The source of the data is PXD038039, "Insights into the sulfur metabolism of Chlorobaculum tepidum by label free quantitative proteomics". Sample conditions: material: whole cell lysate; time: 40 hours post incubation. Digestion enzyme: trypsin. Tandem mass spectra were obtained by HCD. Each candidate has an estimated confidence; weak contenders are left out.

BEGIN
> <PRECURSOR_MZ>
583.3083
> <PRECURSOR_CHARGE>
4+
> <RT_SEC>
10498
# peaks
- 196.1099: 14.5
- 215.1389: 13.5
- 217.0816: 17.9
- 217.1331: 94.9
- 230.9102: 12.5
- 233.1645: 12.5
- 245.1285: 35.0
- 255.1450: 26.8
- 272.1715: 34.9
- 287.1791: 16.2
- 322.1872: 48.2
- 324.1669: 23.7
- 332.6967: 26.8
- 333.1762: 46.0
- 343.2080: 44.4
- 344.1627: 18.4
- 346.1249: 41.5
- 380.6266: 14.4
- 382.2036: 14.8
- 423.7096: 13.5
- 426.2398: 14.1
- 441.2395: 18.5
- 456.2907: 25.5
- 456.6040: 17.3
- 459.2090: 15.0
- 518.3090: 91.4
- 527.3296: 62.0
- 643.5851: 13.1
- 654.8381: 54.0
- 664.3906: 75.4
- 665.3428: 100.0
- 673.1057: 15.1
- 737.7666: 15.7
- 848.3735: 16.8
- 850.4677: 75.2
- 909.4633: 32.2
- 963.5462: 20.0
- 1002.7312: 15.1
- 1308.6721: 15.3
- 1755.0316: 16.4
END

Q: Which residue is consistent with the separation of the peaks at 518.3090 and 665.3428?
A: The peaks are 147.0338 apart, matching methionine (M) with oxidation with residue mass 147.0354.

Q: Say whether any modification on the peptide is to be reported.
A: Modified: yes (oxidation on M6).

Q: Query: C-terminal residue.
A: Arginine (R).

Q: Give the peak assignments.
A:
- 665.3428: b6
- 217.1331: int PF-CO
- 518.3090: b5
- 664.3906: y6
- 850.4677: y7
- 527.3296: y5
- 654.8381: y11++
- 322.1872: b3
- 333.1762: b6++
- 343.2080: y3
- 346.1249: int TDE
- 245.1285: int PF
- 272.1715: y2
- 909.4633: b8
- 255.1450: y2-NH3
- 332.6967: y6++
- 456.2907: y4
- 324.1669: b6-H2O++
- 963.5462: y8
- 344.1627: int PVM[+15.9949]
- 217.0816: int TD
- 1308.6721: y11
- 459.2090: int ITDE
- 215.1389: int IT

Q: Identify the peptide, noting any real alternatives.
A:
  ALHPVM[+15.9949]PFITDEIWHAIAPR (very high, 99%)

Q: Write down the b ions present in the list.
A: b3, b5, b6 and b8.

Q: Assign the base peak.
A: m/z 665.3428 represents b6, namely the first 6 residues (ALHPVM), charge 1+.

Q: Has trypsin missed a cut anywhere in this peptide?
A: No missed sites.

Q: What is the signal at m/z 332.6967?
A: Ion: y6++. m/z: 332.6967. Corresponds to the last 6 residues (HAIAPR), charge 2+.